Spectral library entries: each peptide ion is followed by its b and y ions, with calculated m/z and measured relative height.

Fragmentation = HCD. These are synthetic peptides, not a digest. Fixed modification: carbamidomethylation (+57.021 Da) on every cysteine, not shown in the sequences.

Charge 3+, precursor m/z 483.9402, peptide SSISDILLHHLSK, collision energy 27
[147.113, 3%] y1
[175.071, 19%] b2
[234.145, 8%] y2
[288.155, 3%] b3
[311.177, 1%] y5 2+
[347.229, 4%] y3
[367.719, 2%] y6 2+
[375.187, 1%] b4
[424.261, 4%] y7 2+
[480.803, 11%] y8 2+
[484.288, 13%] y4
[490.214, 1%] b5
[538.317, 15%] y9 2+
[581.833, 100%] y10 2+
[608.838, 1%] b11 2+
[621.347, 13%] y5
[638.375, 68%] y11 2+
[652.354, 1%] b12 2+
[681.891, 16%] y12 2+
[734.431, 13%] y6
[847.515, 9%] y7
[960.599, 2%] y8
[1075.626, 2%] y9
[1162.658, 3%] y10

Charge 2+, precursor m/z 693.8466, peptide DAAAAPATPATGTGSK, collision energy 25
[147.113, 1%] y1
[187.071, 4%] b2
[258.108, 20%] b3
[291.166, 1%] y3
[329.146, 34%] b4
[400.183, 33%] b5
[494.259, 18%] y11 2+
[497.235, 1%] b6
[529.777, 9%] y12 2+
[550.283, 1%] y6
[565.296, 1%] y13 2+
[621.320, 1%] y7
[669.320, 2%] b8
[718.373, 11%] y8
[819.421, 3%] y9
[890.458, 3%] y10
[987.511, 100%] y11
[1058.548, 13%] y12
[1129.585, 4%] y13

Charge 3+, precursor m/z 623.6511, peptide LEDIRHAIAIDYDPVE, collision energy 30
[148.060, 32%] y1
[243.134, 2%] b2
[247.129, 3%] y2
[344.182, 11%] y3
[358.161, 2%] b3
[382.706, 1%] b6 2+
[418.225, 6%] b7 2+
[474.767, 8%] b8 2+
[510.285, 25%] b9 2+
[566.827, 12%] b10 2+
[624.341, 55%] b11 2+
[627.346, 1%] b5
[705.872, 10%] b12 2+
[756.396, 1%] y13 2+
[763.386, 100%] b13 2+
[764.405, 39%] b6
[811.912, 8%] b14 2+
[835.442, 4%] b7
[861.446, 2%] b15 2+
[948.526, 7%] b8
[1019.563, 4%] b9
[1132.647, 2%] b10
[1247.674, 2%] b11
[1525.765, 2%] b13

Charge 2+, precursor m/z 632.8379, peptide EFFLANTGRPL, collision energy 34
[132.102, 1%] y1
[229.155, 23%] y2
[272.166, 1%] y5 2+
[277.118, 70%] b2
[329.188, 1%] y6 2+
[385.256, 2%] y3
[424.187, 21%] b3
[442.277, 19%] y4
[494.782, 1%] y9 2+
[537.271, 2%] b4
[543.325, 19%] y5
[567.291, 1%] b10 2+
[608.308, 1%] b5
[657.368, 57%] y6
[728.405, 100%] y7
[841.489, 43%] y8
[988.557, 28%] y9
[1036.521, 3%] b9
[1135.626, 1%] y10

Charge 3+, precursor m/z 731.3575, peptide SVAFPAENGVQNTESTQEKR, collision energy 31
[175.119, 10%] y1
[187.108, 42%] b2
[258.145, 60%] b3
[303.214, 6%] y2
[405.213, 4%] b4
[432.257, 4%] y3
[546.768, 1%] y9 2+
[560.315, 2%] y4
[610.797, 2%] y10 2+
[660.331, 2%] y11 2+
[661.363, 3%] y5
[688.842, 4%] y12 2+
[745.863, 6%] y13 2+
[748.395, 8%] y6
[810.385, 10%] y14 2+
[845.903, 8%] y15 2+
[877.437, 9%] y7
[894.430, 100%] y16 2+
[967.964, 11%] y17 2+
[978.485, 6%] y8
[1003.482, 8%] y18 2+
[1092.528, 8%] y9
[1220.587, 13%] y10
[1319.655, 2%] y11
[1376.676, 4%] y12
[1490.719, 2%] y13